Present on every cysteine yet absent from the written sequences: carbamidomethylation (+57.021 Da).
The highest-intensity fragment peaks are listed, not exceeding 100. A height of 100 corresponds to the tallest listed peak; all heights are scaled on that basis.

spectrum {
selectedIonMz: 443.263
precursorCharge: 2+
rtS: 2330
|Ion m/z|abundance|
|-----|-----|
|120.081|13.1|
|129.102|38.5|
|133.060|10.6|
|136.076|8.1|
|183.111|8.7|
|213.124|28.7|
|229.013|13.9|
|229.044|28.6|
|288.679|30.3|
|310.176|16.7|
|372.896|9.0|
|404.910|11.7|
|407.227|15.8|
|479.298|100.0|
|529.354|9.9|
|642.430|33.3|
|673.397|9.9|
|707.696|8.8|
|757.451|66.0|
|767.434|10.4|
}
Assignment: KGPPVPPPP
Conf.: 0.90
Modified residues: none; Elemental formula: C43H68N10O10; Calculated monoisotopic mass: 884.5120 Da; Explained intensity: 43%; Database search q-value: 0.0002; Observed mass: 884.511 Da; Stretches of unproven order: K1-V5
Labelled peaks:
y2 213.124
b6^2 288.679
y3 310.176
y4 407.227
b5 479.298
b7 673.397

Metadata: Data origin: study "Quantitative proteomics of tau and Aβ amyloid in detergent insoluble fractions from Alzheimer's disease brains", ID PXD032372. The sample was sourced from Homo sapiens. 1% sarkosyl extraction of frontal cortex, 100,000g pellet, trypsin or Lys-N digestion, stable isotope labelled standards, label-free LC-MS/MS on Orbitrap. The sample: material: frontal cortex; clinical group: Alzheimer's disease. The digestion used Lys-N. Spectra from Orbitrap Eclipse, fragmentation method HCD.